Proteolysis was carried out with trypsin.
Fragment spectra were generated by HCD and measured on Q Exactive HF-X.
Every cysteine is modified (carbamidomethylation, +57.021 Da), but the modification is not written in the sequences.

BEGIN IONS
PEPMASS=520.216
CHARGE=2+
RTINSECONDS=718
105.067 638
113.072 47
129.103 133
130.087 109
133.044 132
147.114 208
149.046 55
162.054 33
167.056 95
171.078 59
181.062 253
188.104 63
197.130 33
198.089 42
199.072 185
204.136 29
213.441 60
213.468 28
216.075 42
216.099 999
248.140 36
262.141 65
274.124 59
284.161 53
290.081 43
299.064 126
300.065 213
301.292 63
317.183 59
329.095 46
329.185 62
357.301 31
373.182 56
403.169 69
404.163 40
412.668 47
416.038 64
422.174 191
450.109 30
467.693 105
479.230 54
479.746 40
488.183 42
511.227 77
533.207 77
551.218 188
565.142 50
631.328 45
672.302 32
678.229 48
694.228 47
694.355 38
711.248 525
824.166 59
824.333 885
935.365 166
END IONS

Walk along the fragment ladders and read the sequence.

In neutral form, the 2+ precursor at m/z 520.216 has a mass of 1038.417 Da.

y-ion ladder, read starting at the C-terminus, from H2O plus a proton (19.018):
y1 147.114: +128.096 = K
y2 262.141: +115.027 = D
y3 422.174: +160.033 = C(+57.02)
y4 551.218: +129.044 = E
y5 711.248: +160.030 = C(+57.02)
y6 824.333: +113.085 = L/I
Remainder from the last y ion to MH+: 215.09 = a mass that would fit N + T, or Q + S

b ladder from the N-terminus, baseline proton = 1.007:
b2 216.099: +215.092 = a mass that would fit N + T, or Q + S
b3 329.185: +113.086 = L/I

These steps get as far as [215.092 Da]LCECDK, leaving the gaps open. Leu and Ile weigh the same, so both are written L.

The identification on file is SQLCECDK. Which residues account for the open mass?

Gap 215.092 -> SQ (215.091)
Calculated mass 1038.411 Da; observed 1038.417 Da.

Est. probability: 0.99
Fragment matches: 129.103 = y1-H2O, 130.087 = y1-NH3, 133.044 = imm C(cam), 147.114 = y1, 188.104 = a2, 198.089 = b2-H2O, 199.072 = b2-NH3, 216.099 = b2, 262.141 = y2, 274.124 = int LC, 290.081 = int CE, 329.185 = b3, 403.169 = int LCE, 404.163 = y3-H2O, 412.668 = y6 2+, 422.174 = y3, 450.109 = int CEC, 467.693 = y7-H2O 2+, 533.207 = y4-H2O, 551.218 = y4, 565.142 = int CECD, 694.228 = y5-NH3, 711.248 = y5, 824.333 = y6, 935.365 = y7-NH3